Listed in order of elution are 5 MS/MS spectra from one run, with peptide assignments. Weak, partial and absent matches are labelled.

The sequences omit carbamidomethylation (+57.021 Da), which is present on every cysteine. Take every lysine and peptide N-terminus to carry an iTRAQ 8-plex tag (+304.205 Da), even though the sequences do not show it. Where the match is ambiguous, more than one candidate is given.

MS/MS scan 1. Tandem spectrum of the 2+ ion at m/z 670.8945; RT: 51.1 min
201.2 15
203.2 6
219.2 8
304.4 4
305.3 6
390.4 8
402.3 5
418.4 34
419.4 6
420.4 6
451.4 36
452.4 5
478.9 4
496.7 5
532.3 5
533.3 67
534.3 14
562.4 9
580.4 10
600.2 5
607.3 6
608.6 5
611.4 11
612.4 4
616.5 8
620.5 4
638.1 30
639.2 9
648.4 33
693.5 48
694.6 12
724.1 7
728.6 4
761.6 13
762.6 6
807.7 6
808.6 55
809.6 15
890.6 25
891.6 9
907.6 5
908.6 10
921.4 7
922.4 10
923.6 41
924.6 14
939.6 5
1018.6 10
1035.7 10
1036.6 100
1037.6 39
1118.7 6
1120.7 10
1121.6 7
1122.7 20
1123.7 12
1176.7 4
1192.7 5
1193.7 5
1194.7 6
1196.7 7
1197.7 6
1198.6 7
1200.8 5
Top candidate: GGGGGGSRK, 0.55 / none of these, 0.45
Fragment assignments:
* 533.3 = b4+
* 808.6 = y5+
* 451.4 = y1+
* 890.6 = b8+
* 809.6 = y5+ isotope
* 534.3 = b4+ isotope
* 694.6 = y3+
* 922.4 = y7+
* 891.6 = b8+ isotope
* 562.4 = a5+
* 607.3 = y2+
* 452.4 = y1+ isotope

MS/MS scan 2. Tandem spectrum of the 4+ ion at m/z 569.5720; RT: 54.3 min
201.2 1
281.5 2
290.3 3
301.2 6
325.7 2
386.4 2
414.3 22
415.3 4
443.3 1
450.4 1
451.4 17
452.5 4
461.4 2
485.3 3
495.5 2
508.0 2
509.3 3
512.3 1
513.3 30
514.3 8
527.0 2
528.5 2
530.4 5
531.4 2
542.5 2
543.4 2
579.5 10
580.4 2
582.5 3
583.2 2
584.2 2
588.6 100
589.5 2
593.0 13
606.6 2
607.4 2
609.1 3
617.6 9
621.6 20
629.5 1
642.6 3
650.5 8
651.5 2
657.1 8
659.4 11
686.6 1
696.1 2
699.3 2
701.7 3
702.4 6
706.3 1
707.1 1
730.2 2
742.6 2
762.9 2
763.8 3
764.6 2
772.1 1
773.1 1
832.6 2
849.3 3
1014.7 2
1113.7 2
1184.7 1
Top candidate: no confident match

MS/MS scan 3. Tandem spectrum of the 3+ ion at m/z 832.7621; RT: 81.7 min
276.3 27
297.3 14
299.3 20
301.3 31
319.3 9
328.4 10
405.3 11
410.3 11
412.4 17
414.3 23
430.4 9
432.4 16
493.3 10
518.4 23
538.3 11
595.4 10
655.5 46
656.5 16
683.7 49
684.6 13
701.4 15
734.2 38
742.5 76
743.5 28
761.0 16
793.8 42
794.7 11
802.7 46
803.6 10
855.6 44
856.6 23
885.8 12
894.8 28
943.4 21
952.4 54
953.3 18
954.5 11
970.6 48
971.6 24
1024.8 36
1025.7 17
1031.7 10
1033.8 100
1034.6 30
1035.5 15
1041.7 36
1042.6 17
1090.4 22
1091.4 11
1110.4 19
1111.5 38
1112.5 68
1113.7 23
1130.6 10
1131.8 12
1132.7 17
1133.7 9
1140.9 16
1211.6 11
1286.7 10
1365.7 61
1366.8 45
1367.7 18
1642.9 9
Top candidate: no peptide assigned

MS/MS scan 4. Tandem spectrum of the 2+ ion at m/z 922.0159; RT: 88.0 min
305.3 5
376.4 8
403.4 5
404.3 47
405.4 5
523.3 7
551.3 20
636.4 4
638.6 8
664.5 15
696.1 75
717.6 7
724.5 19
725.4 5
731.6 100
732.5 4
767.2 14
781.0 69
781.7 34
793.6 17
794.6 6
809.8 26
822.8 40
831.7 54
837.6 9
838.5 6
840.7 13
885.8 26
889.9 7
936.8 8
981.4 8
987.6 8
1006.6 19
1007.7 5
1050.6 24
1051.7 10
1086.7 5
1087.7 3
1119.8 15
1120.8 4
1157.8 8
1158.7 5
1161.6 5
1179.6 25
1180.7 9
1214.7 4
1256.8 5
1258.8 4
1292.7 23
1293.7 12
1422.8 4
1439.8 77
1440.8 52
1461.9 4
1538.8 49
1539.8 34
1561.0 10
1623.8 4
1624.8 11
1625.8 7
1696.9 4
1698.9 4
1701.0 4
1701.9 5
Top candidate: not identified

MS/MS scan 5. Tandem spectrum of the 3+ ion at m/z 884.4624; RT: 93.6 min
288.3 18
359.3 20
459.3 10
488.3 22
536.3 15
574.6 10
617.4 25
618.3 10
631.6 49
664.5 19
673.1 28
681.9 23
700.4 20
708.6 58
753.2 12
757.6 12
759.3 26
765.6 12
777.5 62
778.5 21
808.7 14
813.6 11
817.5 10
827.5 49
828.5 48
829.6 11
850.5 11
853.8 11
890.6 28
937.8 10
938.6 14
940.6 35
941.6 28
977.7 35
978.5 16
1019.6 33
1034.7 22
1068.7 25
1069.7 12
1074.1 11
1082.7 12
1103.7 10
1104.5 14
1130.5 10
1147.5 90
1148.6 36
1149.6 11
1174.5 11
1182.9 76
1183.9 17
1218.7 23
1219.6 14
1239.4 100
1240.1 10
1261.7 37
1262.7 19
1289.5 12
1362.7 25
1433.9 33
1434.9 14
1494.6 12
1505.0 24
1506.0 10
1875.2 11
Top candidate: unidentified

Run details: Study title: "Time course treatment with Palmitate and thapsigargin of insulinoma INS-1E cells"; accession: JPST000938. The sample was prepared from Rattus rattus. Sample details: material: INS-1E insulinoma cells; strain: INS-1E. Protease: trypsin. Run on LTQ Orbitrap Velos, fragmented with CID. Fragment masses are of low resolution, good to about 0.5 m/z.